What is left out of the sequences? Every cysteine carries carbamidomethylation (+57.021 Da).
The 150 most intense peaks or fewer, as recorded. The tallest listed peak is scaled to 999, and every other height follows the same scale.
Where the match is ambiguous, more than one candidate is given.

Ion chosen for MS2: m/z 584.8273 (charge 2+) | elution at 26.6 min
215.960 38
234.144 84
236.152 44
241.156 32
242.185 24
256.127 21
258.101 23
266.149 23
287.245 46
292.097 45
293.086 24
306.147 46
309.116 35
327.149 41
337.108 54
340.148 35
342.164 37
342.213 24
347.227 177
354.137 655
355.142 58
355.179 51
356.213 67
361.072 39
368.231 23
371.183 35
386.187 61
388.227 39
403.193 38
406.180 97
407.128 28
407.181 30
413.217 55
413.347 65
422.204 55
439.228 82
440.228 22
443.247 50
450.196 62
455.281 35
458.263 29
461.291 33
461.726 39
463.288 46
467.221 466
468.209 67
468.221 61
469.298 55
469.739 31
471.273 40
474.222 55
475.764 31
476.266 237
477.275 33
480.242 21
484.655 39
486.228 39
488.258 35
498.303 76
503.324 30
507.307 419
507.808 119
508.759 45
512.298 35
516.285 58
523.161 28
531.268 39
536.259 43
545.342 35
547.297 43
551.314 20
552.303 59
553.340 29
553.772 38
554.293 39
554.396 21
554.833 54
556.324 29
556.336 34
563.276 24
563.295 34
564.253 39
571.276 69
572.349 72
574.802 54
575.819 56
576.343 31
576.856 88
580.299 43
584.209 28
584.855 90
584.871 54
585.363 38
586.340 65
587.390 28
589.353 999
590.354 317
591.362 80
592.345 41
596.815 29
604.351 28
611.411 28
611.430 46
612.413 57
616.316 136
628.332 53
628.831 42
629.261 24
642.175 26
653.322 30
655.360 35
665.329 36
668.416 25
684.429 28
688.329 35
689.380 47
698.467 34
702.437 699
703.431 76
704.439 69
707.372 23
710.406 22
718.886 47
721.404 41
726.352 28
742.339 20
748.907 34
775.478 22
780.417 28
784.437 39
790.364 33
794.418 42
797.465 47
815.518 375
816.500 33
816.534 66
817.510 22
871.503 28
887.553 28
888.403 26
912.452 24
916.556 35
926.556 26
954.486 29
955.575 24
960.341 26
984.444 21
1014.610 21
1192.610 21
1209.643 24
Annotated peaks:
- y2+, 234.144
- b3-NH3+, 337.108
- y3+, 347.227
- b3+, 354.137
- b3+ 13C, 355.142
- int ILE, 356.213
- a4+, 439.228
- a4+ 13C, 440.228
- int LEIS, 443.247
- b4-NH3+, 450.196
- y4-H2O+, 458.263
- y8-H2O++, 463.288
- b4+, 467.221
- b4+ 13C, 468.221
- int LILE, 469.298
- y4+, 476.266
- b5-NH3+, 563.276
- precursor-H2O++, 575.819
- b5+, 580.299
- y5+, 589.353
- y5+ 13C, 590.354
- y5+ 13C2, 591.362
- y6-H2O+, 684.429
- y6+, 702.437
- y7+, 815.518
- y8-NH3+, 926.556
Likeliest peptide: (pyro)-QNQLILEISK
Probability: 99%
Alternatives: none found
Mass error: -8.5 ppm
Matched intensity: 47%
Cleavages seen: 6 of 9
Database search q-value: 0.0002
Source protein: A-kinase anchor protein 9 (AKAP9, Q99996)
Protein positions: 692-701
Neutral mass: 1167.640 Da
Residues the ladder does not order: Q1-Q3, S9-K10

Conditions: Organism of origin: Homo sapiens. Sample details: strain: HIEC-6; treatment: control IgG pull-down; extract: immunoprecipitation. Digest: trypsin. Instrument | Bruker Daltonics timsTOF series.